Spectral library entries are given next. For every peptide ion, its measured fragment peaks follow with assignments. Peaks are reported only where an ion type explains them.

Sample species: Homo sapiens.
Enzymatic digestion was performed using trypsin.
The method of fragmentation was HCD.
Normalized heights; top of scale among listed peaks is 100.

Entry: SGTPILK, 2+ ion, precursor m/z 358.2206
(117.066;11) a2
(129.102;35) y1-H2O
(130.086;18) y1-NH3
(145.061;16) b2
(147.113;32) y1
(159.076;5) internal GT
(183.149;22) internal PI-CO
(211.144;34) internal PI
(235.670;24) y4^2
(242.187;10) y2-H2O
(246.108;11) b3
(260.197;53) y2
(277.189;26) y5-H2O^2
(286.194;5) y5^2
(294.182;6) internal TPI-H2O
(305.700;22) y6-H2O^2
(312.192;5) internal TPI
(324.228;15) internal PIL
(325.151;5) b4-H2O
(349.215;9) precursor-H2O^2
(373.280;14) y3
(438.236;9) b5-H2O
(470.334;100) y4
(551.319;8) b6-H2O
(571.381;18) y5
(610.392;18) y6-H2O
(628.405;17) y6
Conf.: 0.99

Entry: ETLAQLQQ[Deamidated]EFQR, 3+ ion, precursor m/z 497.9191
(200.103;12) internal AQ
(213.087;10) b2-H2O
(242.150;8) internal QL
(286.150;9) y2-NH3
(303.178;13) y2
(313.187;14) internal LAQ
(326.171;28) b3-H2O
(344.181;7) b3
(397.208;22) b4-H2O
(409.693;9) y6-H2O^2
(415.218;10) b4
(450.246;41) y3
(525.266;11) b5-H2O
(543.277;12) b5
(561.277;8) y4-H2O
(579.289;45) y4
(690.320;15) y5-H2O
(708.331;100) y5
(818.380;6) y6-H2O
(819.364;27) y6-NH3
(836.390;28) y6
(949.473;14) y7
Conf.: 0.99